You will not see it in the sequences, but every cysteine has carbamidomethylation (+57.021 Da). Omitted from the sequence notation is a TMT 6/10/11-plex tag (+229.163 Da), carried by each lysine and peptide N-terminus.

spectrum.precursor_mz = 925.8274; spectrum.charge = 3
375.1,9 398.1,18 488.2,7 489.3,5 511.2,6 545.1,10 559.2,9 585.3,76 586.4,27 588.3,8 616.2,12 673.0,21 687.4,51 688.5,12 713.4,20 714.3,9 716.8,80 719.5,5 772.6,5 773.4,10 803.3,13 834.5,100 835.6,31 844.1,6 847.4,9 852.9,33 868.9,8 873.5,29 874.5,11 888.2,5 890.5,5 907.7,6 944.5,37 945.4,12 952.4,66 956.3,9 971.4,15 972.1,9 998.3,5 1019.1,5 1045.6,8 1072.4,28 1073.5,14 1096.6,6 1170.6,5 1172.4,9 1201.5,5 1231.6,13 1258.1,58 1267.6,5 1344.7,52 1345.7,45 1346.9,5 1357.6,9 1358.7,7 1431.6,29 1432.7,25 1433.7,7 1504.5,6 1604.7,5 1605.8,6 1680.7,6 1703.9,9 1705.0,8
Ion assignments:
375.1,y3 +ISR
488.2,y4 +I
585.3,y5 +P
713.4,y6 +Q
873.5,y7 +C
944.5,y8 +A
1072.4,y9 +Q
1431.6,y12 +PYV
716.8,y12 2+
971.4,y18 2+
588.3,b4
687.4,b5 +V
834.5,b6 +F
1045.6,b9 +PGG
1231.6,b11 +AD
616.2,b11 2+
1344.7,b12 +L
673.0,b12 2+
1604.7,b14 +PY
803.3,b14 2+
1703.9,b15 +V
852.9,b15 2+
952.4,b17 2+ +QA
1258.1,b22 2+
1170.6,y22-H2O 2+
907.7,b16-H2O 2+
586.4,y5 M+1
688.5,b5 M+1
714.3,y6 M+1
835.6,b6 M+1
874.5,y7 M+1
945.4,y8 M+1
1073.5,y9 M+1
1345.7,b12 M+1
1432.7,y12 M+1
1705.0,b15 M+1
Best candidate: TSAVVFPGGADLPYVQACQPIISR
Match probability: 99%
Formula: C122[13C]4H200N31[15N]O36S; Theoretical neutral mass: 2774.4628 Da; Precursor error: -0.9 ppm; Explained intensity: 83%; Bond coverage: 15 of 23; Protein: Biotin--protein ligase (BPL1, P48445); Residues: 50-73

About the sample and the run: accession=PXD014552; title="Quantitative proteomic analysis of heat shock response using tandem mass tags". Organism(s): Saccharomyces cerevisiae. Sample details: run type: fraction series; method: TMT 2-plex, multinotch SPS-MS3, Orbitrap Fusion; fraction: super-fraction 8. MS2 resolution: low (0.5 m/z tolerance).